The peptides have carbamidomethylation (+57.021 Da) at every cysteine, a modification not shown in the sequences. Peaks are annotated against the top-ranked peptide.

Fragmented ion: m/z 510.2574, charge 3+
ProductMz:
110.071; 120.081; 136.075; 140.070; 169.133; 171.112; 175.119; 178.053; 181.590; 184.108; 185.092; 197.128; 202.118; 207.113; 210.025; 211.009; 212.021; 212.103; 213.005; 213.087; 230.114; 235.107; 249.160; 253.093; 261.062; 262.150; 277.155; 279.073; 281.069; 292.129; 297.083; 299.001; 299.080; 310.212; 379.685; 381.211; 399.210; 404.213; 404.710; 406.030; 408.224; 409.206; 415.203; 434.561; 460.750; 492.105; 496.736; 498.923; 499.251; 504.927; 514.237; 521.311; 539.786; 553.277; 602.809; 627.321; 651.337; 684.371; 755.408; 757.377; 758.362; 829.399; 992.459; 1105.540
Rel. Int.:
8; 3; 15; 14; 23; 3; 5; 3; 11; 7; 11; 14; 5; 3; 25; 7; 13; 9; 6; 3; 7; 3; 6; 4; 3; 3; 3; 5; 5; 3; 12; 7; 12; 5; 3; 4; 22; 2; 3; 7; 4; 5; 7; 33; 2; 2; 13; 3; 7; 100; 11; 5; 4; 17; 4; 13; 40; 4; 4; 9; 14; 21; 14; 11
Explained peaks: 175.119: y1 | 262.150: y2 | 399.210: y3 | 514.237: y4 | 627.321: y5 | 758.362: y6 | 379.685: y6++ | 829.399: y7 | 415.203: y7++ | 992.459: y8 | 496.736: y8++ | 1105.540: y9 | 553.277: y9++ | 602.809: y10++ | 212.103: b2 | 184.108: a2 | 110.071: H immonium | 136.075: Y immonium
Likeliest peptide: QT(-h2o)P(ox)VLYAMLDHSR
How sure: fairly confident
PTMs: dehydration on T2 and oxidation on P3
Elemental formula: C67H105N19O20S
Matched intensity: 30%
Cleavages seen: 11 of 12
Protein match: Myelin protein P0 (MPZ, P25189)
Species: Homo sapiens
Precursor neutral mass: 1527.750 Da
Order not fixed by the main ion series: Q1-T2

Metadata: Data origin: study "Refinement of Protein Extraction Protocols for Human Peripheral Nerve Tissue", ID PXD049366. The biological source of the sample is Homo sapiens. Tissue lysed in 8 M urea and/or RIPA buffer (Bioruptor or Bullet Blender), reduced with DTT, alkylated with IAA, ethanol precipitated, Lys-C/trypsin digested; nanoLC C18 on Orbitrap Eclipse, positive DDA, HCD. Experimental condition: material: sural nerve tissue, fresh frozen; extract: RIPA buffer then 8 M urea, Bullet Blender; dose: 600 µg tissue. Digest: trypsin. Fragmentation by HCD; spectra measured on Orbitrap Eclipse.